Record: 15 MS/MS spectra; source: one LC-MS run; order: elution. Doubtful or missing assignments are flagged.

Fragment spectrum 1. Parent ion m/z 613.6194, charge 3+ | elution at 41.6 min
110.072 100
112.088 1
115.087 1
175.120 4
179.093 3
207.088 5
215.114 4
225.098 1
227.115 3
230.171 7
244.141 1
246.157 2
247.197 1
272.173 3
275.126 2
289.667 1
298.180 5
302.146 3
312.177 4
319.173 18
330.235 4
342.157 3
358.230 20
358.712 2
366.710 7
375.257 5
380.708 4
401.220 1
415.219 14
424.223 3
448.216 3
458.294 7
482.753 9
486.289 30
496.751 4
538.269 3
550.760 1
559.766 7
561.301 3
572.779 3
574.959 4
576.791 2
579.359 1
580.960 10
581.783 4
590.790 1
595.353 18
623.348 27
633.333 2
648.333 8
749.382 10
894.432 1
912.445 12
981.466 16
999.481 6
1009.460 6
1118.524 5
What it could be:
1) [TMT6plex]-QQHHS[Phospho]YTSLESRG 99%
Precursor error: +2.8 ppm
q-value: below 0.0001
Residues whose order the peaks leave open: S11-G13
Peak annotations: 319.173 (y3), 448.216 (y4), 561.301 (y5), 648.333 (y6), 749.382 (y7), 912.445 (y8), 358.230 (b1), 486.289 (b2), 623.348 (b3), 312.177 (b3^2), 380.708 (b4^2), 215.114 (y2-NH3), 302.146 (y3-NH3), 894.432 (y8-H2O), 981.466 (y9-H3PO4), 1118.524 (y10-H3PO4), 559.766 (y10-H3PO4^2), 415.219 (b5-H3PO4^2), 496.751 (b6-H3PO4^2), 590.790 (b8-H3PO4^2), 330.235 (a1), 458.294 (a2), 595.353 (a3), 580.960 (precursor-H3PO4^3), 244.141 (int(SR)), 275.126 (int(HH)), 110.072 (H immonium), 112.088 (R-NH3 immonium), 230.171 (whole tag)

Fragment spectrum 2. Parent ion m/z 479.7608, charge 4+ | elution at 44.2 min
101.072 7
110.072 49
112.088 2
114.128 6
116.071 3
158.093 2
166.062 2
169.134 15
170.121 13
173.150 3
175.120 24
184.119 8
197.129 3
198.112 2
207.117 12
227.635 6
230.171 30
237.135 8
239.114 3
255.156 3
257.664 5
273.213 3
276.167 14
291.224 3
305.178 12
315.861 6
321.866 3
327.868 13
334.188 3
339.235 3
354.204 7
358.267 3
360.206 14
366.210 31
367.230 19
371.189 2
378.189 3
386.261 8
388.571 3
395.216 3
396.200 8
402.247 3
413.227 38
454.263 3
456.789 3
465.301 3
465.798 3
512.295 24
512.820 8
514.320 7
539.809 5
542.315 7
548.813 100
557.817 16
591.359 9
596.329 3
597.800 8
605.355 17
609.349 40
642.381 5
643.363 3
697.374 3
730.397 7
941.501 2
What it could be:
1) [TMT6plex]-HSTK[TMT6plex]S[Phospho]DLPVHTR 90%
2) [TMT6plex]-HST[Phospho]K[TMT6plex]SDLPVHTR 5%
Precursor error: +3.0 ppm
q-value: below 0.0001
Residues whose order the peaks leave open: T3-K4, S5-D6
Peak annotations under the best match: 175.120 (y1), 276.167 (y2), 413.227 (y3), 207.117 (y3^2), 512.295 (y4), 609.349 (y5), 305.178 (y5^2), 367.230 (b1), 184.119 (b1^2), 454.263 (b2), 227.635 (b2^2), 456.789 (b4^2), 597.800 (b6^2), 158.093 (y1-NH3), 395.216 (y3-H2O), 396.200 (y3-NH3), 198.112 (y3-H2O^2), 548.813 (b6-H3PO4^2), 605.355 (b7-H3PO4^2), 339.235 (a1), 169.134 (int(PV-CO)), 197.129 (int(PV)), 237.135 (int(VH)), 239.114 (int(HT)), 334.188 (int(PVH)), 110.072 (H immonium), 112.088 (R-NH3 immonium), 230.171 (whole tag)

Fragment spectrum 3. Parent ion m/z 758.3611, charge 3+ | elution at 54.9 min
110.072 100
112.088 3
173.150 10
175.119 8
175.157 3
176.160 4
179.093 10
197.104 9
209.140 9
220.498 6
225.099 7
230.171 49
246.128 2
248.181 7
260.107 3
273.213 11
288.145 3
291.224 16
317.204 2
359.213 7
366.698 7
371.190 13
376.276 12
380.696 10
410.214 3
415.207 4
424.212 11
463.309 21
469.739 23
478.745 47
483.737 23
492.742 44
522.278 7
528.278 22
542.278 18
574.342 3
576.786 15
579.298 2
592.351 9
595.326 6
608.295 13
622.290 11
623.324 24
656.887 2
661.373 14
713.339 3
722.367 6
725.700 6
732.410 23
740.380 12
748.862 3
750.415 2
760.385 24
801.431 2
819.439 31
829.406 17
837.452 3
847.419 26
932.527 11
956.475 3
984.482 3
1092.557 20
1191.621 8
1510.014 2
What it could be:
1) [TMT6plex]-EYTHSHVC[Carbamidomethyl]IS[Phospho]ASESK[TMT6plex] 60%
2) [TMT6plex]-EYTHSHVC[Carbamidomethyl]ISAS[Phospho]ESK[TMT6plex] 35%
Peak annotations under the best match: 376.276 (y1), 463.309 (y2), 592.351 (y3), 750.415 (y5), 359.213 (b1), 522.278 (b2), 623.324 (b3), 760.385 (b4), 380.696 (b4^2), 847.419 (b5), 424.212 (b5^2), 984.482 (b6), 492.742 (b6^2), 542.278 (b7^2), 622.290 (b8^2), 574.342 (y3-H2O), 661.373 (y4-H2O), 732.410 (y5-H2O), 819.439 (y6-H3PO4), 932.527 (y7-H3PO4), 1092.557 (y8-H3PO4), 1191.621 (y9-H3PO4), 829.406 (b5-H2O), 415.207 (b5-H2O^2), 483.737 (b6-H2O^2), 713.339 (b10-H3PO4^2), 748.862 (b11-H3PO4^2), 595.326 (a3), 956.475 (a6), 725.700 (precursor-H3PO4^3), 197.104 (int(HS-CO)), 225.099 (int(HS)), 260.107 (int(VC[Carbamidomethyl])), 110.072 (H immonium), 230.171 (whole tag)

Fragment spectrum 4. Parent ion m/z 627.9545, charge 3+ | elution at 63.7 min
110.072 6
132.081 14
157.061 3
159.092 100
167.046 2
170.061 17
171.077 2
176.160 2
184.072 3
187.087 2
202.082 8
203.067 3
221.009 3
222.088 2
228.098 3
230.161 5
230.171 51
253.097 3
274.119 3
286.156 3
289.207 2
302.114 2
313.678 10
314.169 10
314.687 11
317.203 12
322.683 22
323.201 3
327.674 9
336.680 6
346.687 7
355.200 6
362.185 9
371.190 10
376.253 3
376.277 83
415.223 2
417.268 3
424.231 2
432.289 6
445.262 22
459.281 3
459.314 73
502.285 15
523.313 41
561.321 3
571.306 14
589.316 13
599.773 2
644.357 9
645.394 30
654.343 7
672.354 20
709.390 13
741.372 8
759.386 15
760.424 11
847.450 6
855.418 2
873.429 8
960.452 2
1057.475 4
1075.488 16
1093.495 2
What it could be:
1) [TMT6plex]-SQGST[Phospho]SNSDWM[Oxidation]K[TMT6plex] 55%
2) [TMT6plex]-SQGSTS[Phospho]NSDWM[Oxidation]K[TMT6plex] 20%
3) [TMT6plex]-SQGS[Phospho]TSNSDWM[Oxidation]K[TMT6plex] 20%
4) [TMT6plex]-SQGSTSNS[Phospho]DWM[Oxidation]K[TMT6plex] 5%
Peak annotations under the best match: 376.277 (y1), 523.313 (y2), 709.390 (y3), 355.200 (y3^2), 317.203 (b1), 445.262 (b2), 502.285 (b3), 589.316 (b4), 459.314 (y2-CH4SO), 645.394 (y3-CH4SO), 323.201 (y3-CH4SO^2), 346.687 (y3-NH3^2), 760.424 (y4-CH4SO), 847.450 (y5-CH4SO), 571.306 (b4-H2O), 672.354 (b5-H3PO4), 759.386 (b6-H3PO4), 873.429 (b7-H3PO4), 1075.488 (b9-H3PO4), 289.207 (a1), 417.268 (a2), 561.321 (a4), 184.072 (int(SN-H2O)), 202.082 (int(SN)), 203.067 (int(SD)), 274.119 (int(DW-CO)), 302.114 (int(DW)), 159.092 (W immonium), 230.171 (whole tag)

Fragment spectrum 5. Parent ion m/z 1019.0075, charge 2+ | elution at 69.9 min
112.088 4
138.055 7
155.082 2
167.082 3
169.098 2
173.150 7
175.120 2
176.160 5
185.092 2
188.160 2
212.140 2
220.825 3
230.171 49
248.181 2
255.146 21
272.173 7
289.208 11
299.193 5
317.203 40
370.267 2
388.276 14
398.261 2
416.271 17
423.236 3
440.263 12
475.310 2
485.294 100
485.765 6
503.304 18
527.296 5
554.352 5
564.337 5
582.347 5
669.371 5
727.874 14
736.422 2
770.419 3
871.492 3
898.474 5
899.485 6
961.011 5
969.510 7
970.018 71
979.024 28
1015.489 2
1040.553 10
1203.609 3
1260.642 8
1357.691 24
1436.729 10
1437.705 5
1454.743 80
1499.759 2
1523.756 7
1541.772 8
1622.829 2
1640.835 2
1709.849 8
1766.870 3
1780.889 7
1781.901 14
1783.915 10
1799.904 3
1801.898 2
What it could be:
1) [TMT6plex]-SVS[Phospho]PPGYAAQTAASPAPR 99%
Precursor error: +3.6 ppm
Residues whose order the peaks leave open: P15-A16
Peak annotations: 175.120 (y1), 272.173 (y2), 440.263 (y4), 527.296 (y5), 669.371 (y7), 770.419 (y8), 898.474 (y9), 969.510 (y10), 1040.553 (y11), 1203.609 (y12), 1260.642 (y13), 1357.691 (y14), 1454.743 (y15), 727.874 (y15^2), 317.203 (b1), 416.271 (b2), 255.146 (y2-NH3), 423.236 (y4-NH3), 1436.729 (y15-H2O), 1437.705 (y15-NH3), 1523.756 (y16-H3PO4), 1622.829 (y17-H3PO4), 398.261 (b2-H2O), 485.294 (b3-H3PO4), 582.347 (b4-H3PO4), 736.422 (b6-H3PO4), 899.485 (b7-H3PO4), 289.208 (a1), 388.276 (a2), 970.018 (precursor-H3PO4^2), 155.082 (int(PG)), 167.082 (int(SP-H2O)), 169.098 (int(PA)), 185.092 (int(SP)), 112.088 (R-NH3 immonium), 230.171 (whole tag)

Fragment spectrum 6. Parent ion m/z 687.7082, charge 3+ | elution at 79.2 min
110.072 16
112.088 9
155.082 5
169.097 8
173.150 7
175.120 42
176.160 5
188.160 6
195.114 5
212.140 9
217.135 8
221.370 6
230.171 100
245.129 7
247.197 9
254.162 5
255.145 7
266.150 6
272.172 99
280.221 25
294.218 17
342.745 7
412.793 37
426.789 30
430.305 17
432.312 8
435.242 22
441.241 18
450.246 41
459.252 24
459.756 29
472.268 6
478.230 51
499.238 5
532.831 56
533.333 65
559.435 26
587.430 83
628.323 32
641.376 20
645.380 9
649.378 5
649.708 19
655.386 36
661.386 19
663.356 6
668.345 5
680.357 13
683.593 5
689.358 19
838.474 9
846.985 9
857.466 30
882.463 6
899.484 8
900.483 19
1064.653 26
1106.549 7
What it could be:
1) [TMT6plex]-K[TMT6plex]PPAPDPFARSS[Phospho]PR 85%
2) [TMT6plex]-K[TMT6plex]PPAPDPFARS[Phospho]SPR 5%
Precursor error: +2.6 ppm
Residues whose order the peaks leave open: P3-A4, P5-D6, P7-S12
Peak annotations under the best match: 175.120 (y1), 272.172 (y2), 499.238 (y8^2), 587.430 (b1), 294.218 (b1^2), 342.745 (b2^2), 426.789 (b4^2), 1064.653 (b6), 532.831 (b6^2), 254.162 (y2-H2O), 255.145 (y2-NH3), 899.484 (y8-H3PO4), 450.246 (y8-H3PO4^2), 559.435 (a1), 266.150 (int(PPA)), 472.268 (int(PFAR)), 478.230 (int(PPAPD)), 112.088 (R-NH3 immonium), 230.171 (whole tag), 533.333 (b6^2 isotope)

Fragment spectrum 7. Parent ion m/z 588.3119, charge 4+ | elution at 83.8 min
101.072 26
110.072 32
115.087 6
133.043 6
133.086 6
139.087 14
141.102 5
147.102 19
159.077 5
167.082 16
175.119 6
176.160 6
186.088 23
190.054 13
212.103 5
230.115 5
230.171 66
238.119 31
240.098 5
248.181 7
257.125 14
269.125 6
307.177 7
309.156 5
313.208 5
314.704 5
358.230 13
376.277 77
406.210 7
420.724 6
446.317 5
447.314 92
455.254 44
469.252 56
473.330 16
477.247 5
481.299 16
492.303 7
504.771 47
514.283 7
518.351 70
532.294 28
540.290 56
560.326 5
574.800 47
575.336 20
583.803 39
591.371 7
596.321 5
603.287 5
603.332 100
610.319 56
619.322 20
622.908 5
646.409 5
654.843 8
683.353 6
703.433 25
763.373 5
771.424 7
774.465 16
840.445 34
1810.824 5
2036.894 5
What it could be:
1) [TMT6plex]-QSSAPAS[Phospho]PAASAAGLAGQAAK[TMT6plex] 99%
Precursor error: +3.8 ppm
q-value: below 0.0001
Residues whose order the peaks leave open: P5-A6, S7-L15
Peak annotations: 376.277 (y1), 447.314 (y2), 518.351 (y3), 646.409 (y4), 703.433 (y5), 774.465 (y6), 477.247 (y19^4), 358.230 (b1), 532.294 (b3), 603.332 (b4), 771.424 (b6), 514.283 (b3-H2O), 683.353 (b5-NH3), 840.445 (b7-H3PO4), 575.336 (a4), 583.803 (precursor-H2O^4), 212.103 (int(AAS-H2O)), 230.115 (int(AAS)), 257.125 (int(AGQ)), 101.072 (Q immonium), 230.171 (whole tag)

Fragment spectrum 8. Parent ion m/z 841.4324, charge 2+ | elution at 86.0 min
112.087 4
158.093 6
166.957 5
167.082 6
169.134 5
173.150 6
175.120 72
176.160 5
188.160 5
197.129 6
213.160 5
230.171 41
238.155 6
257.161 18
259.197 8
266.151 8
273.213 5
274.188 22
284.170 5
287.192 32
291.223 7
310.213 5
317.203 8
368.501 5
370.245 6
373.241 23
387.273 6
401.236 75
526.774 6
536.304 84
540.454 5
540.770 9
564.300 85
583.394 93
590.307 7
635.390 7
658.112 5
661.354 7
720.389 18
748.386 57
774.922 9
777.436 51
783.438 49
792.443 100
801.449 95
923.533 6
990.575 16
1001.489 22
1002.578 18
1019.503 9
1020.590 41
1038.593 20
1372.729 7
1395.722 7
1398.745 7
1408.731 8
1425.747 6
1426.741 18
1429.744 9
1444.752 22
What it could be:
1) [TMT6plex]-GNYPSPSS[Phospho]PVIVR 80%
2) [TMT6plex]-GNYPSPS[Phospho]SPVIVR 15%
Peak annotations under the best match: 175.120 (y1), 274.188 (y2), 387.273 (y3), 583.394 (y5), 287.192 (b1), 401.236 (b2), 564.300 (b3), 661.354 (b4), 748.386 (b5), 158.093 (y1-NH3), 257.161 (y2-NH3), 370.245 (y3-NH3), 923.533 (y9-H3PO4), 1020.590 (y10-H3PO4), 1001.489 (b8-H3PO4), 259.197 (a1), 373.241 (a2), 536.304 (a3), 720.389 (a5), 792.443 (precursor-H3PO4^2), 169.134 (int(PV-CO)), 197.129 (int(PV)), 213.160 (int(VI)), 310.213 (int(PVI)), 112.087 (R-NH3 immonium), 230.171 (whole tag)

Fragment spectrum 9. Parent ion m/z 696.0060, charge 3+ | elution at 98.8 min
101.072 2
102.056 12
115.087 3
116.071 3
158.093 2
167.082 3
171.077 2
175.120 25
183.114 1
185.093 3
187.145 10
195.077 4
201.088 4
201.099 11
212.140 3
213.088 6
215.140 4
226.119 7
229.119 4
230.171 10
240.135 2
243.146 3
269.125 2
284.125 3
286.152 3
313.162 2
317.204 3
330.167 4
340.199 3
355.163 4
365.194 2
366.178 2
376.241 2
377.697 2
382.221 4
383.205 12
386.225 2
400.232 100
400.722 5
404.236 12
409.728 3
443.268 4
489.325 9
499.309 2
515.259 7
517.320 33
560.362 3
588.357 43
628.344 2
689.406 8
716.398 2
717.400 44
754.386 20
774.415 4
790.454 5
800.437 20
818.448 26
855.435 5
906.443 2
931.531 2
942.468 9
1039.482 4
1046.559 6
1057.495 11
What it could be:
1) [TMT6plex]-SSLAETLDSTGS[Phospho]LDPQR 98%
Precursor error: +6.3 ppm
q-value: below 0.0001
Residues whose order the peaks leave open: S9-S12, P15-Q16
Peak annotations: 175.120 (y1), 400.232 (y3), 515.259 (y4), 628.344 (y5), 317.204 (b1), 404.236 (b2), 517.320 (b3), 588.357 (b4), 717.400 (b5), 818.448 (b6), 931.531 (b7), 1046.559 (b8), 158.093 (y1-NH3), 286.152 (y2-NH3), 382.221 (y3-H2O), 383.205 (y3-NH3), 754.386 (y7-H3PO4), 377.697 (y7-H3PO4^2), 855.435 (y8-H3PO4), 942.468 (y9-H3PO4), 1057.495 (y10-H3PO4), 386.225 (b2-H2O), 499.309 (b3-H2O), 800.437 (b6-H2O), 376.241 (a2), 489.325 (a3), 560.362 (a4), 689.406 (a5), 790.454 (a6), 185.093 (int(DP-CO)), 187.145 (int(TL-CO)), 201.088 (int(AE)), 213.088 (int(DP)), 215.140 (int(TL)), 226.119 (int(PQ)), 229.119 (int(LD)), 330.167 (int(TLD)), 101.072 (Q immonium), 102.056 (E immonium), 230.171 (whole tag)

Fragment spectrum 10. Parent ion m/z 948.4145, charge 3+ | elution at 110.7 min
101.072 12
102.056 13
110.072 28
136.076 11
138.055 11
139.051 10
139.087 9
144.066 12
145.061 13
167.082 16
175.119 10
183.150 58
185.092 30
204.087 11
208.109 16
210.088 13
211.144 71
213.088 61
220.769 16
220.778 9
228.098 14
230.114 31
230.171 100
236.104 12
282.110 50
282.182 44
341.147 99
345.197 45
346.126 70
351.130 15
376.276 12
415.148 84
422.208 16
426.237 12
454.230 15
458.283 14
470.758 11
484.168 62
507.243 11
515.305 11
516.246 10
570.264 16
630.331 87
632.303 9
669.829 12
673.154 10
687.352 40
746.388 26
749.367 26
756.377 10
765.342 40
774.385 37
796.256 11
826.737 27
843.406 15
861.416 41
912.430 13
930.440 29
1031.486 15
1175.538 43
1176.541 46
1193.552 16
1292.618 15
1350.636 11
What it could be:
1) [TMT6plex]-DLGDGSSSTGSVGSPDQLPLAC[Carbamidomethyl]S[Phospho]PDD 90%
Precursor error: +5.7 ppm
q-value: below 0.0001
Residues whose order the peaks leave open: S8-S11, G13-A21, C22-S23, P24-D26
Peak annotations: 346.126 (y3), 673.154 (y5), 345.197 (b1), 458.283 (b2), 515.305 (b3), 630.331 (b4), 687.352 (b5), 774.385 (b6), 861.416 (b7), 1193.552 (b11), 1292.618 (b12), 415.148 (y4-H3PO4), 756.377 (b6-H2O), 843.406 (b7-H2O), 930.440 (b8-H2O), 1031.486 (b9-H2O), 1175.538 (b11-H2O), 746.388 (a6), 282.182 (int(PLA)), 341.147 (int(PDQ)), 454.230 (int(PDQL)), 101.072 (Q immonium), 230.171 (whole tag), 1176.541 (b11-H2O isotope)

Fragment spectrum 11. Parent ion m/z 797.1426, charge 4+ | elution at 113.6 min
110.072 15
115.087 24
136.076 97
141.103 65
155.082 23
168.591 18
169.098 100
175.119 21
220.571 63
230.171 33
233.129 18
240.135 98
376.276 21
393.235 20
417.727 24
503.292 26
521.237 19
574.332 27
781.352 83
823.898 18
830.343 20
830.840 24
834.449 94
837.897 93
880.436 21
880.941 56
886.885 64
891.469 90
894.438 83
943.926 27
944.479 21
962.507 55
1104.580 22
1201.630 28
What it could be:
1) [TMT6plex]-YAAS[Phospho]DSEPERDELLVPAAAGPYATVQR 70%
2) [TMT6plex]-YAASDS[Phospho]EPERDELLVPAAAGPYATVQR 20%
Peak annotations under the best match: 175.119 (y1), 503.292 (y4), 574.332 (y5), 834.449 (y7), 417.727 (y7^2), 891.469 (y8), 962.507 (y9), 1104.580 (y11), 1201.630 (y12), 393.235 (b1), 830.343 (b12^2), 886.885 (b13^2), 781.352 (b12-H3PO4^2), 837.897 (b13-H3PO4^2), 894.438 (b14-H3PO4^2), 141.103 (int(PA-CO)), 155.082 (int(GP)), 169.098 (int(PA)), 240.135 (int(PAA)), 136.076 (Y immonium), 230.171 (whole tag), 830.840 (b12^2 isotope)

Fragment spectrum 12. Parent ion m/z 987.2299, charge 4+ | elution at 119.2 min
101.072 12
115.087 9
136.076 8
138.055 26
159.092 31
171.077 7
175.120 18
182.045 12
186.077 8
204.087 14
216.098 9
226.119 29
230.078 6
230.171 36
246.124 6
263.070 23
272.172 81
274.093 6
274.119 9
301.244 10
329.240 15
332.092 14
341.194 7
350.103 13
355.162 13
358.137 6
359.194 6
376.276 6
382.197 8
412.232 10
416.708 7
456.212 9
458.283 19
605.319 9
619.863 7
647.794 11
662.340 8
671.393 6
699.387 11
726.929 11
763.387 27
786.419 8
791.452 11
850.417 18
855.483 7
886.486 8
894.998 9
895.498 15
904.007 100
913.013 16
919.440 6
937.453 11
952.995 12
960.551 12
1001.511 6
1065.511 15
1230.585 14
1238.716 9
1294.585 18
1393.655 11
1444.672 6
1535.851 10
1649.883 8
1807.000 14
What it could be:
1) [TMT6plex]-VEM[Oxidation]GTSSQNDVDM[Oxidation]SWIPQETLNQINK[TMT6plex]AS[Phospho]PR 99%
Precursor error: +5.4 ppm
Residues whose order the peaks leave open: N9-D10, D12-I16, P17-S28
Peak annotations: 175.120 (y1), 272.172 (y2), 952.995 (y14^2), 329.240 (b1), 458.283 (b2), 605.319 (b3), 662.340 (b4), 763.387 (b5), 850.417 (b6), 937.453 (b7), 1065.511 (b8), 1294.585 (b10), 1393.655 (b11), 341.194 (y3-H3PO4), 412.232 (y4-H3PO4), 1238.716 (y9-H3PO4), 619.863 (y9-H3PO4^2), 726.929 (y11-H3PO4^2), 791.452 (y12-H3PO4^2), 855.483 (y13-H3PO4^2), 1807.000 (y14-H3PO4), 904.007 (y14-H3PO4^2), 960.551 (y15-H3PO4^2), 699.387 (b5-CH4SO), 786.419 (b6-CH4SO), 919.440 (b7-H2O), 1001.511 (b8-CH4SO), 1230.585 (b10-CH4SO), 1444.672 (b12-CH4SO), 301.244 (a1), 216.098 (int(SQ)), 226.119 (int(PQ)), 230.078 (int(ND)), 246.124 (int(SW-CO)), 263.070 (int(DM[Oxidation])), 274.119 (int(SW)), 332.092 (int(DM[Oxidation]S-H2O)), 350.103 (int(DM[Oxidation]S)), 355.162 (int(PQE)), 358.137 (int(QND)), 456.212 (int(PQET)), 101.072 (Q immonium), 159.092 (W immonium), 230.171 (whole tag)

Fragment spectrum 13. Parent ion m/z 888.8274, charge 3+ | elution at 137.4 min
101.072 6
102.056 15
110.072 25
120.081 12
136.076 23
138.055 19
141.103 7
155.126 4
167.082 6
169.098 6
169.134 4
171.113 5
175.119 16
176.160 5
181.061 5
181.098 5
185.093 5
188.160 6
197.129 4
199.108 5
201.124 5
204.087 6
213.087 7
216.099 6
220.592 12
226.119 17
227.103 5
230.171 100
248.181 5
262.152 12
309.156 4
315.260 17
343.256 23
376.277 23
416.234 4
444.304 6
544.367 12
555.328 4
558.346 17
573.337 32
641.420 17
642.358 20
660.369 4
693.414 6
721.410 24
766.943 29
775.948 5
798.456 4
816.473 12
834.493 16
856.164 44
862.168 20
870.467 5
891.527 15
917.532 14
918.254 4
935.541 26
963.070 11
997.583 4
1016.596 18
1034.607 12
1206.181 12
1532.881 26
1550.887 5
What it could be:
1) [TMT6plex]-ITNYLTVPAHK[TMT6plex]LDS[Phospho]PTLSR 99%
Precursor error: +5.6 ppm
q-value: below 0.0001
Residues whose order the peaks leave open: P8-D13, P15-L17
Peak annotations: 175.119 (y1), 262.152 (y2), 573.337 (y5), 343.256 (b1), 444.304 (b2), 558.346 (b3), 721.410 (b4), 834.493 (b5), 935.541 (b6), 1034.607 (b7), 963.070 (b13^2), 555.328 (y5-H2O), 642.358 (y6-H3PO4), 870.467 (y8-H3PO4), 1532.881 (y12-H3PO4), 766.943 (y12-H3PO4^2), 917.532 (b6-H2O), 1016.596 (b7-H2O), 997.583 (b14-H3PO4^2), 315.260 (a1), 693.414 (a4), 856.164 (precursor-H3PO4^3), 141.103 (int(PA-CO)), 169.098 (int(PA)), 169.134 (int(VP-CO)), 171.113 (int(PT-CO)), 181.098 (int(PT-H2O)), 197.129 (int(VP)), 199.108 (int(PT)), 201.124 (int(TV)), 216.099 (int(TN)), 891.527 (int(PAHK[TMT6plex]LD)), 110.072 (H immonium), 136.076 (Y immonium), 230.171 (whole tag)

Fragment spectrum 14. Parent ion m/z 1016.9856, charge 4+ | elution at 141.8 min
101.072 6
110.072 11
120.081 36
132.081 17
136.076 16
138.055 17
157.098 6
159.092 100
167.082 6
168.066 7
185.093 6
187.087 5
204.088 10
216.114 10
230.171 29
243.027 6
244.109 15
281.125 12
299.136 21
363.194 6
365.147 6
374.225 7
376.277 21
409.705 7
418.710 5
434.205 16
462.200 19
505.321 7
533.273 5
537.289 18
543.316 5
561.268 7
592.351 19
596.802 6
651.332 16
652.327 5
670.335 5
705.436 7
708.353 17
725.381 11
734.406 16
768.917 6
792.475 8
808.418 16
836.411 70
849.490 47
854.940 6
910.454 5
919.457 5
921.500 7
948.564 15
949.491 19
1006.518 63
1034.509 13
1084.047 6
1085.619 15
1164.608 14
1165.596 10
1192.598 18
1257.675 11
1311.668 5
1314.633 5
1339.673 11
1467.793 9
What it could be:
1) [TMT6plex]-GSYNGQIGWFPSNYVTEEGDS[Phospho]PLGDHVGSLSEK[TMT6plex] 99%
Precursor error: +6.2 ppm
Residues whose order the peaks leave open: G1-S2, P11-S21, P22-L23, G24-D25
Peak annotations: 376.277 (y1), 505.321 (y2), 592.351 (y3), 705.436 (y4), 792.475 (y5), 849.490 (y6), 948.564 (y7), 1085.619 (y8), 543.316 (y8^2), 1257.675 (y10), 1467.793 (y12), 734.406 (y12^2), 374.225 (b2), 537.289 (b3), 651.332 (b4), 708.353 (b5), 836.411 (b6), 949.491 (b7), 1006.518 (b8), 1192.598 (b9), 1339.673 (b10), 768.917 (y13-H3PO4^2), 854.940 (y15-H3PO4^2), 919.457 (y16-H3PO4^2), 1034.509 (y18-H3PO4^2), 1084.047 (y19-H3PO4^2), 1314.633 (y23-H3PO4^2), 808.418 (a6), 921.500 (a7), 1164.608 (a9), 1311.668 (a10), 157.098 (int(VG)), 167.082 (int(PS-H2O)), 185.093 (int(PS)), 216.114 (int(GW-CO)), 244.109 (int(GW)), 281.125 (int(PSN-H2O)), 299.136 (int(PSN)), 365.147 (int(SYN)), 462.200 (int(PSNY)), 561.268 (int(PSNYV)), 101.072 (Q immonium), 110.072 (H immonium), 120.081 (F immonium), 136.076 (Y immonium), 159.092 (W immonium), 230.171 (whole tag)

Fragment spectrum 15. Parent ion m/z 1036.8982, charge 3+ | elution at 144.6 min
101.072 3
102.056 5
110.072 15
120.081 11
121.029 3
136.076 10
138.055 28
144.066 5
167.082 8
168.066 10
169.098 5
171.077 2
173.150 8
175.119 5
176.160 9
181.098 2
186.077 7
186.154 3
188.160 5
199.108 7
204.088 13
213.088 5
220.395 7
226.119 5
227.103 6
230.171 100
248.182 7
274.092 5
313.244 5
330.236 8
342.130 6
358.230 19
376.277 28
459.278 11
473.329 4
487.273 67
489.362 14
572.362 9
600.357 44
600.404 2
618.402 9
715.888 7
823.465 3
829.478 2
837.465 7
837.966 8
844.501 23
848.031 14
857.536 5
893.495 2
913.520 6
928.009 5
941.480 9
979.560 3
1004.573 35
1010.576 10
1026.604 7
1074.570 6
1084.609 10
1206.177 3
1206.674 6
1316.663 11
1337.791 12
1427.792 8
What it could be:
1) [TMT6plex]-QEIPEDFLDK[TMT6plex]PTLLS[Phospho]PEELK[TMT6plex] 99%
Precursor error: +2.4 ppm
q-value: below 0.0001
Residues whose order the peaks leave open: P4-D6, F7-D9, P11-S15, P16-E17
Peak annotations: 376.277 (y1), 489.362 (y2), 618.402 (y3), 844.501 (y5), 1084.609 (y14^2), 358.230 (b1), 487.273 (b2), 600.357 (b3), 941.480 (b6), 1316.663 (b9), 837.465 (b10^2), 913.520 (y6-H3PO4), 1026.604 (y7-H3PO4), 1337.791 (y10-H3PO4), 848.031 (y11-H3PO4^2), 1206.177 (y17-H3PO4^2), 928.009 (b12-NH3^2), 330.236 (a1), 459.278 (a2), 572.362 (a3), 181.098 (int(PT-H2O)), 199.108 (int(PT)), 227.103 (int(PE)), 342.130 (int(PED)), 101.072 (Q immonium), 102.056 (E immonium), 120.081 (F immonium), 230.171 (whole tag), 837.966 (b10^2 isotope), 1206.674 (y17-H3PO4^2 isotope)

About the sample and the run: Sample source (organism): Mus musculus. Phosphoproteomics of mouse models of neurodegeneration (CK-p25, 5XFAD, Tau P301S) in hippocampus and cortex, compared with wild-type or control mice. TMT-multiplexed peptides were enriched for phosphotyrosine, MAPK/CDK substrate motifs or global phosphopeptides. Recorded for this sample: method: TMT labelled, phosphopeptide enrichment, LC-MS/MS. Proteolytic enzyme: trypsin. MS/MS fragmentation: HCD.